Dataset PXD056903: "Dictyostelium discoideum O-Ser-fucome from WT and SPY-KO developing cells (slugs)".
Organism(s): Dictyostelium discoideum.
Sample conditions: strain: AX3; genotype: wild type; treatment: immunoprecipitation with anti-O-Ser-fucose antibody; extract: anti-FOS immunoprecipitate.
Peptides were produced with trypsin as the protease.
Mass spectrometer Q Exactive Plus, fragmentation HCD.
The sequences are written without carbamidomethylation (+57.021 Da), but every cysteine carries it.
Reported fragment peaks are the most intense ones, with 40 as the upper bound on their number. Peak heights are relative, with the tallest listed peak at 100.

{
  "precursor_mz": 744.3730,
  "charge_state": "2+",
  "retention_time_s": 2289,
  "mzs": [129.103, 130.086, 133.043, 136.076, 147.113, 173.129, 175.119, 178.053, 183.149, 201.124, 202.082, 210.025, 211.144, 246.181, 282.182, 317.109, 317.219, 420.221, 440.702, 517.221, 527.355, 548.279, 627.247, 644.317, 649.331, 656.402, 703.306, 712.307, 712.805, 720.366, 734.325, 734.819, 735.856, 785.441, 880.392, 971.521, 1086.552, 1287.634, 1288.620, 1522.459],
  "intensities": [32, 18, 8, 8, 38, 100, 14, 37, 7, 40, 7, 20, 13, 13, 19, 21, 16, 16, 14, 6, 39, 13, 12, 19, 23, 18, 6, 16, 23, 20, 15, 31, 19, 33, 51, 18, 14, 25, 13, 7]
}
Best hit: SISNDWEEPLAVK (prob. 99%)
Modified residues: none | Formula: C66H102N16O23 | Theoretical neutral mass: 1486.7304 Da | Matched intensity: 61% | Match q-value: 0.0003 | From protein: Heat shock cognate 90 kDa protein (hspD, P54651) | Species: Dictyostelium discoideum | Observed mass: 1486.731 Da
Assigned peaks: y(1)-H2O 129.103; y(1)-NH3 130.086; y(1) 147.113; a(2) 173.129; PL-CO internal 183.149; b(2) 201.124; SN internal 202.082; PL internal 211.144; y(2) 246.181; PLA internal 282.182; SND internal 317.109; y(3) 317.219; b(5) 517.221; y(5) 527.355; y(11)(2+) 644.317; y(6) 656.402; b(6) 703.306; precursor-NH3(2+) 735.856; y(7) 785.441; y(8) 971.521; y(9) 1086.552; y(11) 1287.634